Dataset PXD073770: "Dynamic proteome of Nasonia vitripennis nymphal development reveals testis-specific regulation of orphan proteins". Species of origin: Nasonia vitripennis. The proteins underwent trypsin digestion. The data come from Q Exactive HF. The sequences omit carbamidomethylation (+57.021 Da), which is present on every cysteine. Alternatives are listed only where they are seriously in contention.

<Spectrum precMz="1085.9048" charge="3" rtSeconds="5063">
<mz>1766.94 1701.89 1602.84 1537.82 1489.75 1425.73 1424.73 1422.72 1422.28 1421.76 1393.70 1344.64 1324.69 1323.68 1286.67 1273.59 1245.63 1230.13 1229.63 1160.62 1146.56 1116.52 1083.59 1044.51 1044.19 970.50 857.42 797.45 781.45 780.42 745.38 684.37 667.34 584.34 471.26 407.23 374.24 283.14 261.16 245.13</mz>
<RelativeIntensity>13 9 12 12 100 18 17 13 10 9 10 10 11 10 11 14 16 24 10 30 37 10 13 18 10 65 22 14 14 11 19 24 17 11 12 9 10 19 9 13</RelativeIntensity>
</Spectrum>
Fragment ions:
* 261.16 = y2 +NK
* 374.24 = y3 +L
* 1146.56 = y10
* 1245.63 = y11 +V
* 1489.75 = y13 +PF
* 745.38 = y13 2+
* 1602.84 = y14 +I
* 1701.89 = y15 +V
* 1230.13 = y22 2+
* 1286.67 = y23 2+ +I
* 471.26 = b5
* 684.37 = b7 +NV
* 797.45 = b8 +I
* 1766.94 = b17
* 283.14 = b3-H2O
* 667.34 = b7-NH3
* 780.42 = b8-NH3
* 245.13 = internal-PF
Rank 1: NVSLGNVIPASMKQDVIPFVSEEDQALLNK
Match confidence: 0.90
Close rivals: none
PTMs: none
Calculated monoisotopic mass: 3254.6857 Da
Explained intensity: 52%
From protein: Dipeptidyl peptidase 3 (100117644, A0A7M7H393)
Location: 459-488
Species: Nasonia vitripennis
Residues whose order the peaks leave open: N1-G5, N6-V7, P9-D15, P18-F19, S21-L27, N29-K30